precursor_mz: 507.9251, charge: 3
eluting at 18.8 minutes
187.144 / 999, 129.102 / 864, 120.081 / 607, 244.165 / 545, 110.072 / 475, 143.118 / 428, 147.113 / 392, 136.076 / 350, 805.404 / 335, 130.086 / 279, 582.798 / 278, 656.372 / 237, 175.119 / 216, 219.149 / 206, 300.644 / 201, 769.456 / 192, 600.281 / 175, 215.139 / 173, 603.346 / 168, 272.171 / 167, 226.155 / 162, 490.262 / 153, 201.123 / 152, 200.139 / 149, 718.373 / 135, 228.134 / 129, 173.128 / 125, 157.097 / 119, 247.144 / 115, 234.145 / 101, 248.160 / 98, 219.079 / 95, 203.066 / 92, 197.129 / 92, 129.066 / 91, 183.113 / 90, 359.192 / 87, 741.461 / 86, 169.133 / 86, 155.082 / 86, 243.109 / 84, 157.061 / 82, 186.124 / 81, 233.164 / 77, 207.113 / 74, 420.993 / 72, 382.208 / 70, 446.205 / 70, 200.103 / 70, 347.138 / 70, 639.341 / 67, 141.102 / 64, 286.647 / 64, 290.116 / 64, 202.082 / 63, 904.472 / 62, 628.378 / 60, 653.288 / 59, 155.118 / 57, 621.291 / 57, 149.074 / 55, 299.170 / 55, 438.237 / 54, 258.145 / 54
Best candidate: VGAAM[Oxidation]ATVSDLNQTK
Estimated confidence: 0.99
Also possible: none close
Elemental formula: C62H108N18O24S; Error: +2.0 ppm; Share of listed intensity explained: 32%; Cleavages seen: 11 of 14; From protein: Flagellar motor switch protein FliG (fliG, B6EJD7); Residues: 56-70; Precursor neutral mass: 1520.753 Da
Annotation:
187.144 / 999 (?), 129.102 / 864 (a2), 120.081 / 607 (?), 244.165 / 545 (?), 110.072 / 475 (?), 143.118 / 428 (?), 147.113 / 392 (y1), 136.076 / 350 (?), 805.404 / 335 (y7), 130.086 / 279 (y1-NH3), 582.798 / 278 (?), 656.372 / 237 (?), 175.119 / 216 (?), 219.149 / 206 (?), 300.644 / 201 (?), 769.456 / 192 (?), 600.281 / 175 (b7-H2O), 215.139 / 173 (?), 603.346 / 168 (y5), 272.171 / 167 (?), 226.155 / 162 (?), 490.262 / 153 (y4), 201.123 / 152 (?), 200.139 / 149 (a3), 718.373 / 135 (y6), 228.134 / 129 (b3), 173.128 / 125 (?), 157.097 / 119 (b2), 247.144 / 115 (?), 234.145 / 101 (?), 248.160 / 98 (y2), 219.079 / 95 (?), 203.066 / 92 (?), 197.129 / 92 (?), 129.066 / 91 (?), 183.113 / 90 (?), 359.192 / 87 (y3-NH3), 741.461 / 86 (?), 169.133 / 86 (?), 155.082 / 86 (?), 243.109 / 84 (?), 157.061 / 82 (?), 186.124 / 81 (?), 233.164 / 77 (?), 207.113 / 74 (?), 420.993 / 72 (?), 382.208 / 70 (b5-CH4SO), 446.205 / 70 (b5), 200.103 / 70 (int. GAA), 347.138 / 70 (int. GAAM[Oxidation]), 639.341 / 67 (?), 141.102 / 64 (?), 286.647 / 64 (?), 290.116 / 64 (int. AAM[Oxidation]), 202.082 / 63 (?), 904.472 / 62 (y8), 628.378 / 60 (?), 653.288 / 59 (?), 155.118 / 57 (?), 621.291 / 57 (?), 149.074 / 55 (?), 299.170 / 55 (b4), 438.237 / 54 (?), 258.145 / 54 (?)

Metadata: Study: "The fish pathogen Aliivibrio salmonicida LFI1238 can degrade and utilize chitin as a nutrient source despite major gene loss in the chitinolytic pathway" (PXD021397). The sample is from Aliivibrio salmonicida LFI1238. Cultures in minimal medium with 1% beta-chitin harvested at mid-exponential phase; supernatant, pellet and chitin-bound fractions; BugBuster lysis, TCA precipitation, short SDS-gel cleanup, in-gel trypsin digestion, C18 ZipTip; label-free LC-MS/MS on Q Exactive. Recorded for this sample: strain: LFI1238; medium: minimal medium with 1% beta-chitin as sole carbon source; time: mid-exponential phase. For digestion, trypsin was used. For these measurements the instrument was Q Exactive and fragmentation was done by HCD.